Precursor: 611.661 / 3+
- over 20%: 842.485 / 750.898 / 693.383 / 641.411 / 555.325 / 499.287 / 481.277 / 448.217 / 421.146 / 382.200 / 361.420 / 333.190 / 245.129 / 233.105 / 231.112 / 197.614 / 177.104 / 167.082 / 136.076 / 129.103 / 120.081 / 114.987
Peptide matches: {"GFKDPAEFVNSIQKPR": "good"}
Modified residues: none; Intensity explained: 38%; Backbone bonds with an ion: 4 of 15; Source protein: 6-phosphogluconate dehydrogenase, decarboxylating (LOC112289741, A9U2X9); Order not fixed by the main ion series: G1-K3, P5-V9, N10-S11, I12-R16
Fragment matches:
| m/z | ion |
|---|---|
| 120.081 | F immonium |
| 842.485 | y7 |
| 693.383 | y12²⁺ |
| 750.898 | y13²⁺ |
| 448.217 | b4 |
| 641.411 | y5 |
| 177.104 | a2 |
| 333.190 | b3 |

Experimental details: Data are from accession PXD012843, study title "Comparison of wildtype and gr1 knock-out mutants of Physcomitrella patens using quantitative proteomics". The sample comes from Physcomitrium patens. The sample: material: protonema; treatment: low light; mixed genotypes: wild type background (plastid roGFP2 sensor line) and gr1 knockout. The sample was digested using trypsin. Precursors were fragmented using HCD; instrument: Q Exactive.